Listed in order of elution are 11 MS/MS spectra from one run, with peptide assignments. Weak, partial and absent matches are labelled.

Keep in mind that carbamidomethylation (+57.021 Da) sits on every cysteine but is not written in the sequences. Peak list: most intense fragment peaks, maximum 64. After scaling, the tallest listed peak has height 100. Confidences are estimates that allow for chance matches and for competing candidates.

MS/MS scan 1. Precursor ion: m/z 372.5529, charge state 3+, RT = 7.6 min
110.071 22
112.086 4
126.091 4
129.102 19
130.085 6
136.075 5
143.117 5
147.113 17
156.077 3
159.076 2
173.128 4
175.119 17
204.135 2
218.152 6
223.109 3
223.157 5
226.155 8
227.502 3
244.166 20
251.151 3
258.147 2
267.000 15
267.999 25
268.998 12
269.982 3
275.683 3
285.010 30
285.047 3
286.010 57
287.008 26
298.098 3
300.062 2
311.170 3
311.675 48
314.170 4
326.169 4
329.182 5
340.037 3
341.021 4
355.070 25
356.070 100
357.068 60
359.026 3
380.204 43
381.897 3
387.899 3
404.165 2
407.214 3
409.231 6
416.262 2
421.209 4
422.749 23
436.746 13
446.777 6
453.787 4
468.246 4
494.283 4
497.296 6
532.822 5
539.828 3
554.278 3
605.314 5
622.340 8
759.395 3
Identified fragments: [(147.113, "y1"), (244.166, "y2"), (622.340, "b5"), (311.675, "b5 2+"), (759.395, "b6"), (380.204, "b6 2+"), (436.746, "b7 2+"), (129.102, "y1-H2O"), (130.085, "y1-NH3"), (226.155, "y2-H2O"), (605.314, "b5-NH3"), (110.071, "immonium H"), (112.086, "immonium R-NH3")]
Best candidate: RRPPDHIPK
Reliability: secure, 98%
Backbone bonds with an ion: 4 of 8
Measured neutral mass: 1114.637 Da
Residues the ladder does not order: R1-D5

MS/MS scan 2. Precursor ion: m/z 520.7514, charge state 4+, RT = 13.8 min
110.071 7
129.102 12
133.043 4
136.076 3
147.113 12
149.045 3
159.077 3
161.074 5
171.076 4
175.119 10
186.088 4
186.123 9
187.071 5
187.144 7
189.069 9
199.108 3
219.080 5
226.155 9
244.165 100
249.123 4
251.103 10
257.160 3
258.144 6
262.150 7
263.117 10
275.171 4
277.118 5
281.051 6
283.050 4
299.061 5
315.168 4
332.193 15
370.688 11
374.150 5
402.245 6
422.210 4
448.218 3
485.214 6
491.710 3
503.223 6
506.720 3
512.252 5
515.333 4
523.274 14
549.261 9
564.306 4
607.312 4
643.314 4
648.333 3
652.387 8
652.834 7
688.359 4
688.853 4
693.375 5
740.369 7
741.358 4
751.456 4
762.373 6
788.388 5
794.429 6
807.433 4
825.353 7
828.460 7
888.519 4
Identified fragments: [(175.119, "y1"), (402.245, "y3"), (515.333, "y4"), (652.387, "y5"), (751.456, "y6"), (888.519, "y7"), (652.834, "y10 2+"), (688.359, "y11 2+"), (199.108, "b2"), (564.306, "y9-NH3 2+"), (258.144, "a3"), (110.071, "immonium H"), (133.043, "immonium C(cam)")]
Best candidate: TPSSTCAACQQHVHLVQR
Reliability: probable, 90%
Backbone bonds with an ion: 9 of 17
Measured neutral mass: 2078.976 Da
Residues the ladder does not order: T1-P2, S3-A7, C9-Q11, V16-Q17

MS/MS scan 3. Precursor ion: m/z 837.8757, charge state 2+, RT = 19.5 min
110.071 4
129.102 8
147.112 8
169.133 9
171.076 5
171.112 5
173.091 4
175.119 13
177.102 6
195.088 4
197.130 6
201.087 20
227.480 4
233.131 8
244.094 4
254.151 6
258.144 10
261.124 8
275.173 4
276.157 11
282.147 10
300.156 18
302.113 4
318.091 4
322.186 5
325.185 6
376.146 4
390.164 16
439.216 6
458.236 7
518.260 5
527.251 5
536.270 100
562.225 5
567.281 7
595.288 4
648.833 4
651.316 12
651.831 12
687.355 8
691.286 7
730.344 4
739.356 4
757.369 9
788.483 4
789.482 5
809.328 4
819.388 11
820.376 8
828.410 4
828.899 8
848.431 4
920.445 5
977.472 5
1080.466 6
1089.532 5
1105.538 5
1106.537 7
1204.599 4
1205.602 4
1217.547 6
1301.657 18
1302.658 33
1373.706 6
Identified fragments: [(175.119, "y1"), (757.369, "y7"), (920.445, "y8"), (1080.466, "y9"), (1217.547, "y10"), (595.288, "b6"), (739.356, "y7-H2O"), (325.185, "b4-H2O"), (129.102, "a2"), (110.071, "immonium H")]
Best candidate: GVVSDHCYPFSGHGR
Reliability: probable, 90%
Backbone bonds with an ion: 5 of 14
Measured neutral mass: 1673.737 Da
Residues the ladder does not order: G1-D5, P9-G14

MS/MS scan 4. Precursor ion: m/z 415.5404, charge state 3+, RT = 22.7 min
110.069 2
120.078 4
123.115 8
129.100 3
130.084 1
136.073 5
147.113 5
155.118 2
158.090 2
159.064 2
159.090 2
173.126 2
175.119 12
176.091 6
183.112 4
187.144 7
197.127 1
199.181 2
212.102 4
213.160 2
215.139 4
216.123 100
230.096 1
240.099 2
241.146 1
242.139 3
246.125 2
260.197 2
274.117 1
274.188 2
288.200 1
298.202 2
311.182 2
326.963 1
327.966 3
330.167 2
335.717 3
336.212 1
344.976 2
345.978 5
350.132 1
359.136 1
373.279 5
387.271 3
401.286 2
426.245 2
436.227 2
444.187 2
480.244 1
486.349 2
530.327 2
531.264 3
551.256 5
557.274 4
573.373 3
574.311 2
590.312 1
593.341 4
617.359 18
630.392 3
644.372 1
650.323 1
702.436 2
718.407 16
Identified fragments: [(147.113, "y1"), (183.112, "y3 2+"), (480.244, "y4"), (311.182, "b3"), (531.264, "b5"), (130.084, "y1-NH3"), (120.078, "immonium F"), (136.073, "immonium Y")]
Best candidate: RPGYGAYDAFK
Reliability: probable, 90%
Backbone bonds with an ion: 5 of 10
Measured neutral mass: 1243.599 Da
Residues the ladder does not order: R1-G3, Y4-G5, A6-Y7, A9-F10

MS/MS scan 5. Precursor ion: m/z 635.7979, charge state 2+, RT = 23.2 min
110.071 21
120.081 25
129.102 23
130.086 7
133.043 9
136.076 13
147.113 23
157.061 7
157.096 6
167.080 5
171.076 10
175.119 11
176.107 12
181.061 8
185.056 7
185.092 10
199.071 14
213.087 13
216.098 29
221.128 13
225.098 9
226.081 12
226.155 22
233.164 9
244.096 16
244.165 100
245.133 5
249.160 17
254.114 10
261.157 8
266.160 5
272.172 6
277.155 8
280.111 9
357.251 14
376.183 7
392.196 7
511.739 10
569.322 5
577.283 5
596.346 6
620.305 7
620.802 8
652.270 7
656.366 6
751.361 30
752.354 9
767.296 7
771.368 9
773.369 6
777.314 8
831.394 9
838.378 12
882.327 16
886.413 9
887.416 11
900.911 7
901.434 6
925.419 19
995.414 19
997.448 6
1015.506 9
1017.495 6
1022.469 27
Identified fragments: [(175.119, "y1"), (751.361, "y6"), (376.183, "y6 2+"), (838.378, "y7"), (925.419, "y8"), (1022.469, "y9"), (511.739, "y9 2+"), (777.314, "b7"), (221.128, "a2"), (120.081, "immonium F"), (133.043, "immonium C(cam)"), (136.076, "immonium Y")]
Best candidate: FTPSSPCGVYR
Reliability: secure, 99%
Backbone bonds with an ion: 6 of 10
Measured neutral mass: 1269.581 Da
Residues the ladder does not order: F1-T2, P6-C7, G8-Y10

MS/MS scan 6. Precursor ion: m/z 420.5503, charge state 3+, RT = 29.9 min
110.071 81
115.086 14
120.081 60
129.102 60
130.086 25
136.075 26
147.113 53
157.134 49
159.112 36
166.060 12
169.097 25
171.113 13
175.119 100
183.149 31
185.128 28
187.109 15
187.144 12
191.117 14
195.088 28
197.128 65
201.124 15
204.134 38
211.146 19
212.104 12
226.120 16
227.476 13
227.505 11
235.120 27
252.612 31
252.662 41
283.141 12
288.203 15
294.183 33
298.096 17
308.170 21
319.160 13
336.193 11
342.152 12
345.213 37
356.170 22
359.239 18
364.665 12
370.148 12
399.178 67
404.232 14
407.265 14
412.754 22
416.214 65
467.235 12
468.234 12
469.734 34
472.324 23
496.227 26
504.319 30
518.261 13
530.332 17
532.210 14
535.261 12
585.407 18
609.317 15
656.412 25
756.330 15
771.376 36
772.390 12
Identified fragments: [(147.113, "y1"), (294.183, "y2"), (407.265, "y3"), (204.134, "y3 2+"), (504.319, "y4"), (252.662, "y4 2+"), (469.734, "y7 2+"), (518.261, "y8 2+"), (756.330, "b6"), (129.102, "y1-H2O"), (130.086, "y1-NH3"), (370.148, "b6-NH3 2+"), (197.128, "a2"), (532.210, "internal-PHCH"), (110.071, "immonium H"), (120.081, "immonium F")]
Best candidate: [Gln->pyro-Glu]-QLPHCHPLFK
Reliability: secure, 99%
Backbone bonds with an ion: 6 of 9
Measured neutral mass: 1258.629 Da
Residues the ladder does not order: Q1-L2, H4-H6

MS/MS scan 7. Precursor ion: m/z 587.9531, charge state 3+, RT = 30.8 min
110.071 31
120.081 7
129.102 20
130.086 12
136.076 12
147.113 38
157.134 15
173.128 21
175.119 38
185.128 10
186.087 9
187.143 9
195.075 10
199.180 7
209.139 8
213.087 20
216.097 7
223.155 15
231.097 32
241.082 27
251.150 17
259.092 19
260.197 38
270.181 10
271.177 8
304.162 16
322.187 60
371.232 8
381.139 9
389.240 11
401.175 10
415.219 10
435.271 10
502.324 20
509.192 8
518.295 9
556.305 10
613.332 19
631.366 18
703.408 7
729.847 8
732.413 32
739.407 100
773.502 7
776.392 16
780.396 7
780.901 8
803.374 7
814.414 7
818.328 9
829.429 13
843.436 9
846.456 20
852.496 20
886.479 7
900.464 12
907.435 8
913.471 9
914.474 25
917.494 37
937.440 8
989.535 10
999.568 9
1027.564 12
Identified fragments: [(175.119, "y1"), (304.162, "y2"), (818.328, "b6"), (729.847, "b11 2+"), (814.414, "y6-NH3"), (136.076, "immonium Y")]
Best candidate: [Gln->pyro-Glu]-QYREEELLREEER
Reliability: favoured, 65%
Alternative assignments: EQEHSSM[Oxidation]KASLEELK [outside chance, 5%]
Measured neutral mass: 1760.837 Da

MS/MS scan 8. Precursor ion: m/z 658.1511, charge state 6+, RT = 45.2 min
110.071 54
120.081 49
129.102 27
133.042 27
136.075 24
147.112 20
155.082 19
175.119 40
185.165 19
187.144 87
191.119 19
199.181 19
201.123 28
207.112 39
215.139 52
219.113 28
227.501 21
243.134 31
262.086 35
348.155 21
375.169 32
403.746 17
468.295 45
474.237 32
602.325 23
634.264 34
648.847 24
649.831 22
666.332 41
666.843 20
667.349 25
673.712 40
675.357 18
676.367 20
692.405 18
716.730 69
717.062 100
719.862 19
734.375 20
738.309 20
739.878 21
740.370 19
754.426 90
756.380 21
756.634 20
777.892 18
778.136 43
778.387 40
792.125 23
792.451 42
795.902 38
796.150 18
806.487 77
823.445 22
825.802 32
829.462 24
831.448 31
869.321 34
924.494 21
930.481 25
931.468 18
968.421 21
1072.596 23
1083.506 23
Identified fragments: [(175.119, "y1"), (468.295, "y4"), (806.487, "y7"), (403.746, "y7 2+"), (667.349, "y11 2+"), (262.086, "b2"), (375.169, "b3"), (474.237, "b4"), (634.264, "b5"), (692.405, "y6-NH3"), (110.071, "immonium H"), (120.081, "immonium F"), (133.042, "immonium C(cam)")]
Best candidate: TCLVCMASFCQEHLRPHLDSPAFQDHPLQPPVR
Reliability: probable, 90%
Backbone bonds with an ion: 8 of 32
Measured neutral mass: 3942.863 Da
Residues the ladder does not order: T1-C2, M6-A22, F23-H26, P27-Q29, P30-V32

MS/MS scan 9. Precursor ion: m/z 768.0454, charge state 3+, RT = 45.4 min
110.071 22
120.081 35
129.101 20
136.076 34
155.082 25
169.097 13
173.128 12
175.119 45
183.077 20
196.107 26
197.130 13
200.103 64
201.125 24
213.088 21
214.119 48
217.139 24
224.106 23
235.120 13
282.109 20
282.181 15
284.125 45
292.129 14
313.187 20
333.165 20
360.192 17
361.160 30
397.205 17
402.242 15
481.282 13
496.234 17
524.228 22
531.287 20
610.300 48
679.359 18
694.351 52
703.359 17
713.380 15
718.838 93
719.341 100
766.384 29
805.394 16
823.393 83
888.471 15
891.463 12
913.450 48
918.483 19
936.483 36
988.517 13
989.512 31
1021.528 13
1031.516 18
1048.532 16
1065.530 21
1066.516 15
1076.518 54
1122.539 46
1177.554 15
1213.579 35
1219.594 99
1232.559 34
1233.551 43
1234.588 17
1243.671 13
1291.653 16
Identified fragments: [(175.119, "y1"), (402.242, "y3"), (531.287, "y4"), (694.351, "y5"), (823.393, "y6"), (936.483, "y7"), (1065.530, "y8"), (1122.539, "y9"), (1219.594, "y10"), (610.300, "y10 2+"), (200.103, "b2"), (313.187, "b3"), (713.380, "b7"), (183.077, "b2-NH3"), (481.282, "b5-H2O"), (1066.516, "b11-NH3"), (284.125, "internal-PGE"), (397.205, "internal-PGEI"), (136.076, "immonium Y")]
Best candidate: AQLSVVDPDSAPGEIEYEVQR
Reliability: secure, 99%
Backbone bonds with an ion: 12 of 20
Measured neutral mass: 2301.114 Da
Residues the ladder does not order: A1-Q2, S4-D7, P8-A11, V19-Q20

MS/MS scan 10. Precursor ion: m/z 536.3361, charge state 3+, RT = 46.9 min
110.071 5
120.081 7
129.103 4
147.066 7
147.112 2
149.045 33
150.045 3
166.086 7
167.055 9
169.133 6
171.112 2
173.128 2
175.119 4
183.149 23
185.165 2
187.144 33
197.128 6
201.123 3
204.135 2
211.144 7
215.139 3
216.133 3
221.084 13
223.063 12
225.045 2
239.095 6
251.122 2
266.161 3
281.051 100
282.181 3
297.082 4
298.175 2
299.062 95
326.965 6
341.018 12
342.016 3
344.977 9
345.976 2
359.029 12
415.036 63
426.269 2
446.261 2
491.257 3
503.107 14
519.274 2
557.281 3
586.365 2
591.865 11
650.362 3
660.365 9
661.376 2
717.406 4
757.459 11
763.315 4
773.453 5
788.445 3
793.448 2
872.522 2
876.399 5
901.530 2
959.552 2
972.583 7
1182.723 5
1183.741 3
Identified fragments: [(147.112, "y1"), (204.135, "y2"), (282.181, "y5 2+"), (757.459, "y7"), (972.583, "y9"), (1182.723, "y11"), (591.865, "y11 2+"), (215.139, "b2"), (129.103, "y1-H2O"), (197.128, "b2-H2O"), (187.144, "a2"), (120.081, "immonium F")]
Best candidate: TIPIPISKPPVFIGK
Reliability: probable, 90%
Backbone bonds with an ion: 7 of 14
Measured neutral mass: 1605.986 Da
Residues the ladder does not order: T1-I2, P3-I4, P5-I6, S7-K8, V11-I13

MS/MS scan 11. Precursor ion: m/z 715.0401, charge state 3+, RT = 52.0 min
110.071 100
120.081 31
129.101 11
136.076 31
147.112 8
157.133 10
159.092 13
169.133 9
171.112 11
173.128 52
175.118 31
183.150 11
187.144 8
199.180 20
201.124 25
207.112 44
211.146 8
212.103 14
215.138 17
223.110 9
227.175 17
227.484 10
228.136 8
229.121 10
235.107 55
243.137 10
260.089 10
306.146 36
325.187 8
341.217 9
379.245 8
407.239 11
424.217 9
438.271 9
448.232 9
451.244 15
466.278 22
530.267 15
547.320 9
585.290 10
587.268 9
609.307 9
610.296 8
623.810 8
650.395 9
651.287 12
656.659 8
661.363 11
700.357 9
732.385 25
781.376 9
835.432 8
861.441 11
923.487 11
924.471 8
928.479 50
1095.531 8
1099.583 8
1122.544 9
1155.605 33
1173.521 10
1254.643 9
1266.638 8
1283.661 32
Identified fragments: [(175.118, "y1"), (448.232, "y3"), (585.290, "y4"), (928.479, "y7"), (1155.605, "y10"), (1283.661, "y11"), (235.107, "b2"), (306.146, "b3"), (1266.638, "y11-NH3"), (207.112, "a2"), (171.112, "internal-GL"), (173.128, "internal-IS-CO"), (183.150, "internal-LP-CO"), (201.124, "internal-IS"), (211.146, "internal-LP"), (228.136, "internal-VQ"), (325.187, "internal-GGLP"), (110.071, "immonium H"), (120.081, "immonium F"), (136.076, "immonium Y"), (159.092, "immonium W")]
Best candidate: AYAISGPTVQGGLPVFHWSR
Reliability: probable, 90%
Backbone bonds with an ion: 8 of 19
Measured neutral mass: 2142.098 Da
Residues the ladder does not order: A1-Y2, I4-V9, G11-L13, P14-F16, W18-S19

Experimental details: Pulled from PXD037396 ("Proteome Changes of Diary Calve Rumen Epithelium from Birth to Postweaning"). Species sampled: Bos taurus. The sample: strain: Holstein; material: rumen epithelium. Peptides were produced with trypsin as the protease. Fragmentation: HCD; instrument: Q Exactive HF.